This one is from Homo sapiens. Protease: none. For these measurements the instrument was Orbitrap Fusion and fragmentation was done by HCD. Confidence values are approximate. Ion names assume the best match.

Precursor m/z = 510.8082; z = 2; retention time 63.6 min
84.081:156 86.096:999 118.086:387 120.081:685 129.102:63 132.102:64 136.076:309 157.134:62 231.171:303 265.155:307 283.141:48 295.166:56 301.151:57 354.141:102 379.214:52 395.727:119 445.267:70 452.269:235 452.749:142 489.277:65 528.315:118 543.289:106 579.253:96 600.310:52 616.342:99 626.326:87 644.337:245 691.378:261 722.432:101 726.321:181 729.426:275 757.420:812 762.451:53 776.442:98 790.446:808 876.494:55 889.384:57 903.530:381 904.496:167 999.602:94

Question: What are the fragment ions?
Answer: Imm-K-17 = 84.081, Imm-L/I = 86.096, y1 = 118.086, Imm-Y = 136.076, y2 = 231.171, int(VNS-18) = 283.141, int(VNS) = 301.151, b7^2 = 395.727, b8^2 = 452.269, b5 = 528.315, b6 = 691.378, a7 = 762.451, b7 = 790.446, b8 = 903.530

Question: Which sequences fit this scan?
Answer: KVNSVYVLV, very strong

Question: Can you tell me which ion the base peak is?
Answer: The peak at m/z 86.096 is the ion Imm-L/I, which here means the immonium ion of leucine or isoleucine.

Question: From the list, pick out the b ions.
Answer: b5, b6, b7 and b8.

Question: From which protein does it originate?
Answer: Fatty acyl-CoA reductase 1 (FAR1, Q8WVX9), residues 36 to 44.

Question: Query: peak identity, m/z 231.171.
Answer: Identity of m/z 231.171: y2 - the last 2 residues (LV), charge 1+.